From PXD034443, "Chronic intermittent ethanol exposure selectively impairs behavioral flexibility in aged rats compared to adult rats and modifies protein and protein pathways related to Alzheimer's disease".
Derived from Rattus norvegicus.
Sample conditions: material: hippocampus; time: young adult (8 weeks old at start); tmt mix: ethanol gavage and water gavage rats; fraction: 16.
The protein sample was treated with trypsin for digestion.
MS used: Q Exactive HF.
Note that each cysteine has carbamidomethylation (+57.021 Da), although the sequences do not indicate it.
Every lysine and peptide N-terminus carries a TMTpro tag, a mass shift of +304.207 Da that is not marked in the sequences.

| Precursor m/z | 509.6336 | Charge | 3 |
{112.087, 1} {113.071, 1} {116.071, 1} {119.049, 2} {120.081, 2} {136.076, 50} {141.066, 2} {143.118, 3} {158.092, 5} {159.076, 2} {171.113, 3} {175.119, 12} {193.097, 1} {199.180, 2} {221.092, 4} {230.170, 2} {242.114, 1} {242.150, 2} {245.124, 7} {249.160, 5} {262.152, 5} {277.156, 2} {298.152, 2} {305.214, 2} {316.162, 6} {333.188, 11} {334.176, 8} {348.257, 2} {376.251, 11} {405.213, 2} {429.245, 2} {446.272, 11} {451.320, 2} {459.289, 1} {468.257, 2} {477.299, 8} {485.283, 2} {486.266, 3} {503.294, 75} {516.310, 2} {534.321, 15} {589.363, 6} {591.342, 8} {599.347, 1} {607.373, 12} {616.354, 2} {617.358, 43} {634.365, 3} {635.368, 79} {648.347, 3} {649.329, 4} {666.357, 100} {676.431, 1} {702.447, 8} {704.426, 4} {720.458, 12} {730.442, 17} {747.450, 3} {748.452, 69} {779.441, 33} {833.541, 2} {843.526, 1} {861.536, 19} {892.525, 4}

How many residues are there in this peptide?
Peptide length = 12 residues.

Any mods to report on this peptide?
None to report.

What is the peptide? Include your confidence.
1. ATGTLLYGLASR (99%)

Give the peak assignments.
y1 (175.119); y2 (262.152); y3 (333.188); y4 (446.272); y5 (503.294); y6 (666.357); y7 (779.441); y8 (892.525); b1 (376.251); b2 (477.299); b3 (534.321); b4 (635.368); b5 (748.452); b6 (861.536); y1-NH3 (158.092); y2-NH3 (245.124); y3-NH3 (316.162); y4-NH3 (429.245); y5-H2O (485.283); y5-NH3 (486.266); y6-H2O (648.347); y6-NH3 (649.329); b2-H2O (459.289); b3-H2O (516.310); b4-H2O (617.358); b5-H2O (730.442); b6-H2O (843.526); a1 (348.257); a4 (607.373); a5 (720.458); a6 (833.541); int(TG-H2O) (141.066); int(GL-CO) (143.118); int(TG) (159.076); int(GL) (171.113); int(YG-CO) (193.097); int(YG) (221.092); int(GLA) (242.150); int(LY-CO) (249.160); int(LY) (277.156); int(LYG) (334.176); int(YGLA) (405.213); imm R-NH3 (112.087); imm Y (136.076); cleaved tag (305.214)

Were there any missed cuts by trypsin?
Count: 0.

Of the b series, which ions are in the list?
b1, b2, b3, b4, b5 and b6.

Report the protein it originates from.
Glutamine--tRNA ligase (Qars1, Q66H61), residues 51 to 62.

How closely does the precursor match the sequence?
The mass error is +0.1 ppm, as the calculated m/z is 509.6336.